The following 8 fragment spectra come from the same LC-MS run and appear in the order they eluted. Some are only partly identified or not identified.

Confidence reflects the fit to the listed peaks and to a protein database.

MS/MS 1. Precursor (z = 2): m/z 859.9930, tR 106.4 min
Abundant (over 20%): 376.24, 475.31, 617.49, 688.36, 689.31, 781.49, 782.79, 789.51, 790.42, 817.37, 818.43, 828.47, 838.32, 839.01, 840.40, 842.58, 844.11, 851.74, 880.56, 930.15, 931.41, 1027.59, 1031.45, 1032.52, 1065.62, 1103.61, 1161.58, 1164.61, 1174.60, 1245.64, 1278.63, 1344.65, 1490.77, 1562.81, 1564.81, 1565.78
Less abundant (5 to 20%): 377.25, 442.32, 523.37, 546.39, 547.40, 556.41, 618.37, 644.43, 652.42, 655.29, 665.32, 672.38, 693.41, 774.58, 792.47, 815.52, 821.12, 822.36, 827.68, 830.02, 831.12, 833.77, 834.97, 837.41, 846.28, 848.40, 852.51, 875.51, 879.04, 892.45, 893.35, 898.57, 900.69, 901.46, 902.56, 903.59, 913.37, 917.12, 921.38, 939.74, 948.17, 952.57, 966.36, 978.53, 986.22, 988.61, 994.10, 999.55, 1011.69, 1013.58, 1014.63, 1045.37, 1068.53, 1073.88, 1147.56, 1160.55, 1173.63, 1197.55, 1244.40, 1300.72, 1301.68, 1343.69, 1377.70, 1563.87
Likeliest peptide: (+229.16)-PTMEEITAAAVK(+229.16) - 99%
Fragment ions: y1 = 376.24; b5 = 817.37; y6 = 789.51; y4 = 617.49; b4 or y5 = 688.36; b7 = 1031.45; y2 = 475.31; b11 = 1343.69; b9 = 1173.63; y3 = 546.39; y1 iso1 = 377.25; y8-H2O or b7-H2O = 1013.58; y4 iso1 = 618.37; y7 = 902.56; y9 = 1160.55

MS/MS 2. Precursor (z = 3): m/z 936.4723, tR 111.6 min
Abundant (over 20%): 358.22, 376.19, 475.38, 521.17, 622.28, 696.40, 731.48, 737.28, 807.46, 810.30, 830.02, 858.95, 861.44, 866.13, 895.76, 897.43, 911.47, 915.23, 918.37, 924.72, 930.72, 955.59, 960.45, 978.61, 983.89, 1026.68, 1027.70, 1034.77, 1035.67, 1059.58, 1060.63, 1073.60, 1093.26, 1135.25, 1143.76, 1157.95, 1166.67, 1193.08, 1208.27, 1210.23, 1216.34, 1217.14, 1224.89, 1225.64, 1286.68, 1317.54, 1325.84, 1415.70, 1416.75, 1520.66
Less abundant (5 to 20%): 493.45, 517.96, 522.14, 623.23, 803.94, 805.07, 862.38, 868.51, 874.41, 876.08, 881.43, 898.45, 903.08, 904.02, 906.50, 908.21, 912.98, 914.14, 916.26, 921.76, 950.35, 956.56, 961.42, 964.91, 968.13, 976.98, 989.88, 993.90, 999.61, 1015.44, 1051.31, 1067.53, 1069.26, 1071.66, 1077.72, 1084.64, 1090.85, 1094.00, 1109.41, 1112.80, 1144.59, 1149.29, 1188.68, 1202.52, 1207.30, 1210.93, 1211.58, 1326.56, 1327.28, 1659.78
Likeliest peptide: (+229.16)-QYPWGVVQVENENHC(+57.02)DFVK(+229.16) with an M+1 precursor - 90%
Fragment ions: y17(2+) = 1143.76; b16(2+) = 1093.26; b18(2+) = 1216.34; y3 = 622.28; y5 = 897.43; b7 = 1059.58; y1 = 376.19; b17(2+) = 1166.67; b6 = 960.45; y9(2+) = 696.40; b10 = 1415.70; b15(2+) = 1035.67; b7 iso1 = 1060.63; b2 = 521.17; y4 = 737.28; b5 = 861.44; b9 = 1286.68; b10 iso1 = 1416.75; y11(2+) = 810.30; b14(2+) = 955.59; b1 or y1-H2O = 358.22; y10 = 1520.66; b12(2+) = 830.02; y2 = 475.38; b5 iso1 = 862.38; y5 iso1 = 898.45; y12(2+) = 874.41; y3 iso1 = 623.23; b6 iso1 = 961.42

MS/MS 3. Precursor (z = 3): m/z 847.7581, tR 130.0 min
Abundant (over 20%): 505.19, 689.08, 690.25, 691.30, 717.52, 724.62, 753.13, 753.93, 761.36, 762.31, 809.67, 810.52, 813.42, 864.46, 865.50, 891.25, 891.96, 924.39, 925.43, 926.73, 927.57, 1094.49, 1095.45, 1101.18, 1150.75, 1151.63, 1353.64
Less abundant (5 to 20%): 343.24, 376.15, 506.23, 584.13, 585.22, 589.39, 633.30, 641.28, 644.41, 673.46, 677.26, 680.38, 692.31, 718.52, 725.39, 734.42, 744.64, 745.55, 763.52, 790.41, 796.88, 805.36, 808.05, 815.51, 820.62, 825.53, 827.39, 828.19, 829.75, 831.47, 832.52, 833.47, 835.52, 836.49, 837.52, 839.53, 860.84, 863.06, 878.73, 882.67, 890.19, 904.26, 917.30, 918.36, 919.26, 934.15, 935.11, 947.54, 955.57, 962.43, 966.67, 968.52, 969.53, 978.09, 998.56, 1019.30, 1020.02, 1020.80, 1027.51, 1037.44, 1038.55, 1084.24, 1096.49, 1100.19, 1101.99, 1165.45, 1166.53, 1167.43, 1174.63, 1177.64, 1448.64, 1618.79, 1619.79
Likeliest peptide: (+229.16)-VFLQM(+15.99)PSEQAAGLYAGQYVHS - 98%
Fragment ions: b13(2+) = 809.67; b14(2+) = 891.25; y6 = 690.25; b12(2+) = 753.13; b15(2+) = 926.73; b10(2+) = 689.08; b5 = 864.46; y6 iso1 = 691.30; y8 = 924.39; y7 = 761.36; y4 = 505.19; b11(2+) = 724.62; y10 = 1094.49; b4 = 717.52; y16(2+) = 839.53; a5 = 836.49; b17(2+) = 1019.30; y5 = 633.30; y11 = 1165.45; b3 = 589.39; b4 iso1 = 718.52; y9 = 1037.44; b15-H2O(2+) = 917.30; b8 = 1177.64

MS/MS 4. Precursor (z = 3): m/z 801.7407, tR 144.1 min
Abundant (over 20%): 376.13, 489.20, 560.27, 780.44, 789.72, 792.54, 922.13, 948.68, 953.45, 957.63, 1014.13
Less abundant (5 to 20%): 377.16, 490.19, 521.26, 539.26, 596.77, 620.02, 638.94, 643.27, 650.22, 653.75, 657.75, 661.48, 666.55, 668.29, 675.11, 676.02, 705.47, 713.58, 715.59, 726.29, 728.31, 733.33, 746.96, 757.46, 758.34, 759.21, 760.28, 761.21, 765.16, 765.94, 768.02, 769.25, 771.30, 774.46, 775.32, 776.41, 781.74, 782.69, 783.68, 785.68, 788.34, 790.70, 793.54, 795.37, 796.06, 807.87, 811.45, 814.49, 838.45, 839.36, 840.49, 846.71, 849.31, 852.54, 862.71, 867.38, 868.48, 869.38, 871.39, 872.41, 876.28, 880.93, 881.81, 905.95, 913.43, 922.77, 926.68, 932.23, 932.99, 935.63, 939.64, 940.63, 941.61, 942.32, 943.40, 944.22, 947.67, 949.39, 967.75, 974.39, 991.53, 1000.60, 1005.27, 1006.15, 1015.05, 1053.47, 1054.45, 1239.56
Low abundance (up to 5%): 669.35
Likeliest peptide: (+229.16)-YQFQAWGEC(+57.02)DLN(+0.98)TALK(+229.16) - 50%; (+229.16)-YQFQAWGEC(+57.02)DLNTALK(+229.16) with an M+1 precursor - 45%
Fragment ions for the first candidate: b15(2+) = 1014.13; b13(2+) = 922.13; y1 = 376.13; y2 = 489.20; y3 = 560.27; b6 = 1053.47; b5 = 867.38; y5 = 776.41; y2 iso1 = 490.19; b6 iso1 = 1054.45; y4 = 661.48; b5-H2O = 849.31; b11(2+) = 814.49; b3-H2O = 650.22; b2 = 521.26; y1 iso1 = 377.16; b8 = 1239.56; b3 = 668.29

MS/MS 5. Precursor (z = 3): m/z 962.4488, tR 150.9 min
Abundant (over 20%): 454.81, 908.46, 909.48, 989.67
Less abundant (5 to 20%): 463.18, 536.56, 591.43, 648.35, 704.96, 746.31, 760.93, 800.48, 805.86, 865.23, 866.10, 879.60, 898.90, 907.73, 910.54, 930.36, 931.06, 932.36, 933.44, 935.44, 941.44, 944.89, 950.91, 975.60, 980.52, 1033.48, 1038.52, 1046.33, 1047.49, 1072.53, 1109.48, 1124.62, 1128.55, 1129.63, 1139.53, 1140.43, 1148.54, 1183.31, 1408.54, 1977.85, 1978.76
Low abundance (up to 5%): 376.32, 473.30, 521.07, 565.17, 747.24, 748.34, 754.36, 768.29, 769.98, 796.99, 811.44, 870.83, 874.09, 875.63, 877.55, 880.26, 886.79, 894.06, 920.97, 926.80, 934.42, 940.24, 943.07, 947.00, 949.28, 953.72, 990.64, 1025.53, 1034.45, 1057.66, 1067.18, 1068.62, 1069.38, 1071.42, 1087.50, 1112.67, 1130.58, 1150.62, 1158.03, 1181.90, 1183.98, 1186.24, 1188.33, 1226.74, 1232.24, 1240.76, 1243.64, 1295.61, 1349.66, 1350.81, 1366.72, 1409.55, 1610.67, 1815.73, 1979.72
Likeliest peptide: (+229.16)-NEC(+57.02)LWTDM(+15.99)LSN(+0.98)FGYPGYQSK(+229.16) - 90%
Fragment ions: y6 = 908.46; b14(2+) = 989.67; y6(2+) = 454.81; y6 iso1 = 909.48; b5 = 932.36; y8 = 1128.55; b12(2+) = 879.60; b13(2+) = 907.73; b4 = 746.31; b14 iso1 = 1978.76; y8 iso1 = 1129.63; b5 iso1 = 933.44; b9 = 1408.54; b11(2+) = 805.86; b14 = 1977.85; b13-H2O(2+) = 898.90; b6 = 1033.48; y2 = 463.18; y3 = 591.43; b7 = 1148.54; y14(2+) = 926.80; b10(2+) = 748.34; y1 = 376.32; b6 iso1 = 1034.45; b8 = 1295.61; b11 = 1610.67; b9 iso1 = 1409.55; y4 = 754.36; b4 iso1 = 747.24; b2 = 473.30; y5 = 811.44

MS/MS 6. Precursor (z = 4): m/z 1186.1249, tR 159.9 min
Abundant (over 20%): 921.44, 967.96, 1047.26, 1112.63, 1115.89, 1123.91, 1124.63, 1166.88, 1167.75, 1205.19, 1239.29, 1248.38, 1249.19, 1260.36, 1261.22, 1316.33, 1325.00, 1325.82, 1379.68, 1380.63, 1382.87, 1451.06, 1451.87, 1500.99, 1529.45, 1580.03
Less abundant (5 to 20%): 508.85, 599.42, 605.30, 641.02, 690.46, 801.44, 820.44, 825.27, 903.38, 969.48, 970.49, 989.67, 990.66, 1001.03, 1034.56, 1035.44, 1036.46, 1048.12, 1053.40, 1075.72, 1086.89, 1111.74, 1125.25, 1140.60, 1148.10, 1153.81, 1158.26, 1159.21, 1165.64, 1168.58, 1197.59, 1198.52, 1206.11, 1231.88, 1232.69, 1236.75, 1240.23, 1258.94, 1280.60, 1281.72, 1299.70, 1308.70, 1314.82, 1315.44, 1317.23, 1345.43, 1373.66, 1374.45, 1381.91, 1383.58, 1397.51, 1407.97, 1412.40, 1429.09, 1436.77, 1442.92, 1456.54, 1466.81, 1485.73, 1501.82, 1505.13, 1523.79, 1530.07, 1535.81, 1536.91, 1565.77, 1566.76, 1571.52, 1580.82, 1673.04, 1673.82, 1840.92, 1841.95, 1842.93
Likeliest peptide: (+229.16)-DLFSQTLYTVSVSAVHDEGESPPVTAQETTRPVPAPTNLK(+229.16) with an M+1 precursor - 40%; (+229.16)-DLFSQTLYTVSVSAVHDEGESPPVTAQ(+0.98)ETTRPVPAPTNLK(+229.16) - 25%
Fragment ions for the first candidate: y19(2+) = 1123.91; y25(3+) = 967.96; y25(2+) = 1451.06; y23(2+) = 1325.00; y22(2+) = 1260.36; b10-H2O or y37(3+) = 1379.68; b21(2+) = 1248.38; b6 = 921.44; b21-H2O(2+) = 1239.29; b18(2+) = 1111.74; b8 = 1197.59; b7 = 1034.56; b12-H2O = 1565.77; y12 = 1523.79; b3 = 605.30; b9-H2O = 1280.60; b11-H2O = 1466.81; y28(3+) = 1053.40; y9 = 1165.64; b12-H2O iso1 = 1566.76; y21(2+) = 1231.88; y27(2+) or b27-H2O(2+) = 1535.81; b15 = 1840.92; b7 iso1 = 1035.44; b6-H2O = 903.38; b16(2+) = 989.67; y7 = 969.48; b9-H2O iso1 = 1281.72; y5 = 801.44; b23(2+) = 1345.43; b5 = 820.44

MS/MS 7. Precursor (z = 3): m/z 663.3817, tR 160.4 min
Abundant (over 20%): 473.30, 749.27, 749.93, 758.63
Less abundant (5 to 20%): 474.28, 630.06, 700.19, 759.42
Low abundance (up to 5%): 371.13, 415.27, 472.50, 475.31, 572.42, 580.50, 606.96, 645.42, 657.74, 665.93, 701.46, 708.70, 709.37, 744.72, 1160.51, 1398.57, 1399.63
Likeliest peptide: LQEGQTLEFLVASVPK(+229.16) - 90%
Fragment ions: y2 = 473.30; b14(2+) = 758.63; b14-H2O(2+) = 749.27; y2 iso1 = 474.28; b13-H2O(2+) = 700.19; b11(2+) = 630.06; b13(2+) = 709.37; y3 = 572.42

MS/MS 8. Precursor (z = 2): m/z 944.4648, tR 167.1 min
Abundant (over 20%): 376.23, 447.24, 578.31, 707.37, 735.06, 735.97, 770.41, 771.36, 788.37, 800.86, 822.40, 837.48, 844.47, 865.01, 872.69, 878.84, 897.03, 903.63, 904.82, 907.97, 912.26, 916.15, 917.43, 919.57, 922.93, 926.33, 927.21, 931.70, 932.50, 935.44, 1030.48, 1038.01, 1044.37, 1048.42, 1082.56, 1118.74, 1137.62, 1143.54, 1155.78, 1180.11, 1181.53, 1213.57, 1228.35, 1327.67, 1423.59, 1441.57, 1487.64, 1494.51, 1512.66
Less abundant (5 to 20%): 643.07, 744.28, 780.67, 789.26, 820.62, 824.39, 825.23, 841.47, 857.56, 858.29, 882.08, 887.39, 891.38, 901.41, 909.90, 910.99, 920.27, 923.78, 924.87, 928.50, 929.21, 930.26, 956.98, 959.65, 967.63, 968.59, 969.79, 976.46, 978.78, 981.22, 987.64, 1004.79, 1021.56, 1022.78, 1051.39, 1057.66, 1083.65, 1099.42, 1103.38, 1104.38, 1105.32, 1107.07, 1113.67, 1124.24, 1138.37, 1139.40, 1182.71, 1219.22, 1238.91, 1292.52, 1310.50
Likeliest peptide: SLSLC(+57.02)NMFLDEMAK(+229.16) - 99%
Fragment ions: y7 = 1082.56; y1 = 376.23; y5 = 822.40; y2 = 447.24; y12(2+) = 844.47; y4 = 707.37; y3 = 578.31; y9 = 1327.67; y8 = 1213.57; b12 = 1441.57; b10 = 1181.53; b7-H2O = 788.37; b13 = 1512.66; y6-H2O = 917.43; b12-H2O = 1423.59; y11(2+) = 800.86; y10 = 1487.64; b13-H2O = 1494.51; b9-H2O = 1048.42; b11 = 1310.50; b11-H2O = 1292.52; b10 iso1 = 1182.71; y10(2+) = 744.28; y7 iso1 = 1083.65

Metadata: The sample was obtained from Homo sapiens. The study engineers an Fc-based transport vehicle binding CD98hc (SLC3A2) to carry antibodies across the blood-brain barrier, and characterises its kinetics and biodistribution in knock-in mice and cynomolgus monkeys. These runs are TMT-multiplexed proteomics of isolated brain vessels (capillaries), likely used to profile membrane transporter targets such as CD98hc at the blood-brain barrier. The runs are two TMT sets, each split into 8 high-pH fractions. Digestion enzyme: trypsin. How were the spectra acquired? On Orbitrap Fusion, using CID. Fragment m/z values are accurate only to about 0.5.